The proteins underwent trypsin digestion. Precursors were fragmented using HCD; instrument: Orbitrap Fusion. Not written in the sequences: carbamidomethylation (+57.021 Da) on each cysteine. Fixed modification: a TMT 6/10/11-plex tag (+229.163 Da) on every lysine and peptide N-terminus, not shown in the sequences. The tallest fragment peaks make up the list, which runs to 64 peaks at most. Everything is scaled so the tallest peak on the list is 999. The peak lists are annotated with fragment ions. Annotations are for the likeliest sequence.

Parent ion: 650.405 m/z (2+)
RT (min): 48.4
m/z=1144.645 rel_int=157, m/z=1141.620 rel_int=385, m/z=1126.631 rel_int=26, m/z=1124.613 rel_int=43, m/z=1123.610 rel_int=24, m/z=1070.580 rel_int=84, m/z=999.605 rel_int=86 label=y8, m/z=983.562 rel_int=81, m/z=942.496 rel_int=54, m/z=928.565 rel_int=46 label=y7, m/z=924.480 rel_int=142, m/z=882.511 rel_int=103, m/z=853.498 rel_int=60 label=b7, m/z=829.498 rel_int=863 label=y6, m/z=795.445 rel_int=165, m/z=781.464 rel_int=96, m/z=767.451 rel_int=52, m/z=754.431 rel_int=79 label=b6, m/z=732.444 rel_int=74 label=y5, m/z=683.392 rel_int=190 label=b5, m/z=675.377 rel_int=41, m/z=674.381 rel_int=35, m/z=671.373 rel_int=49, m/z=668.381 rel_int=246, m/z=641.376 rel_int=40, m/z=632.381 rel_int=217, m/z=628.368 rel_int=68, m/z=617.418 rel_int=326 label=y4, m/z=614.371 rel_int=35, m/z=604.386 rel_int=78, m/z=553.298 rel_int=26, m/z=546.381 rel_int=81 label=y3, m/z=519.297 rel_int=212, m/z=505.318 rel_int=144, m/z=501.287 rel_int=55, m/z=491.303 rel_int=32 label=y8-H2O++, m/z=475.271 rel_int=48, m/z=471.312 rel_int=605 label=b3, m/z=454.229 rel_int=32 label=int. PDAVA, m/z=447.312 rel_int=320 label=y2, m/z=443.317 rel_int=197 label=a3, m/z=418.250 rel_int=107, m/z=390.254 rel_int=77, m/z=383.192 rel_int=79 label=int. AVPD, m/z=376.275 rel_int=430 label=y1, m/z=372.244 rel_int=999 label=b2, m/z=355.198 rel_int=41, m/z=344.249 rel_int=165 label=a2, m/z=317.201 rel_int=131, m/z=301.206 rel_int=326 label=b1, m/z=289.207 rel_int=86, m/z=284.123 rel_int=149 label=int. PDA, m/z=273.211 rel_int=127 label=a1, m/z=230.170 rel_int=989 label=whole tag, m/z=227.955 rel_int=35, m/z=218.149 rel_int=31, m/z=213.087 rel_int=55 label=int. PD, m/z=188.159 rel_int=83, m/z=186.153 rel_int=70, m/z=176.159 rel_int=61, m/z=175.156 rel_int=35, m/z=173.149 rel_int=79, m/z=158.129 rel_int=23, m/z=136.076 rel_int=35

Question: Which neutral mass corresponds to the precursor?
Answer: Multiplying (m/z − 1.00728) by 2 gives a neutral mass of 1298.795 Da.

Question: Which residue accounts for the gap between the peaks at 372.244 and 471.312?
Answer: A residue mass of 99.068, that of valine (V), matches the observed gap of 99.068.

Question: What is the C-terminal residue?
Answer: Lysine [K].

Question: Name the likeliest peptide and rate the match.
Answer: AAVPDAVAK (99%)